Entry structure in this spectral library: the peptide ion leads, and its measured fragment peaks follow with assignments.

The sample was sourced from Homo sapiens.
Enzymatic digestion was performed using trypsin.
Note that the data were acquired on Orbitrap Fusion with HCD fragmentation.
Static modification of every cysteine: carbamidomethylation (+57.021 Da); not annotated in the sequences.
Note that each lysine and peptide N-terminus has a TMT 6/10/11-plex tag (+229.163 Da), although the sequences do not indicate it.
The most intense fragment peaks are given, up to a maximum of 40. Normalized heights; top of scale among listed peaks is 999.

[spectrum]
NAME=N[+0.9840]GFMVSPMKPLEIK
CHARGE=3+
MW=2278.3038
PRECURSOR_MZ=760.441
m/z|I(rel)|annotation
120.080|103|imm F
153.102|149|
175.118|69|
201.105|245|int(PM-CO)
226.263|257|
229.100|458|int(PM)
230.170|999|cleaved tag
248.180|278|
273.212|134|
345.196|878|b_1
376.169|256|
376.274|422|y_1
489.357|165|y_2
505.318|143|
549.284|97|b_3
618.401|118|y_3
642.378|150|
652.329|70|a_4
680.323|146|b_4
707.443|170|y_8^2+
712.387|90|
726.390|225|b_9^2+
750.958|106|y_9^2+
756.418|127|
763.445|130|
779.392|110|b_5
828.538|600|y_5
866.436|127|b_6
878.471|72|
896.483|87|
912.510|132|
913.508|174|
968.070|159|y_13^2+
1044.558|120|
1045.543|96|
1061.593|169|
1062.594|402|
1088.606|90|
1111.553|68|
1257.755|82|
Confidence: 99%

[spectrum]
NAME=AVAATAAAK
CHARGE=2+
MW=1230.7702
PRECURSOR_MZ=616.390
m/z|I(rel)|annotation
156.076|66|
175.118|90|
188.158|68|
226.286|56|
230.169|942|cleaved tag
248.180|190|
273.212|210|a_1
276.172|77|
301.206|425|b_1
344.215|59|
345.196|300|
372.280|109|a_2
376.275|242|y_1
388.239|189|
400.275|335|b_2
416.232|710|
447.311|186|y_2
471.311|290|b_3
487.306|282|
515.301|999|
518.348|176|y_3
542.349|192|b_4
572.327|259|
588.354|216|
589.385|171|y_4
598.339|179|
607.382|58|precursor-H2O^2+
643.395|164|b_5
674.406|63|
690.430|147|y_5
696.428|49|b_6-H2O
714.436|165|b_6
761.467|173|y_6
785.472|190|b_7
832.508|176|y_7
856.503|86|b_8
931.579|138|y_8
1002.608|75|
1073.643|136|
1074.642|326|
Confidence: 99%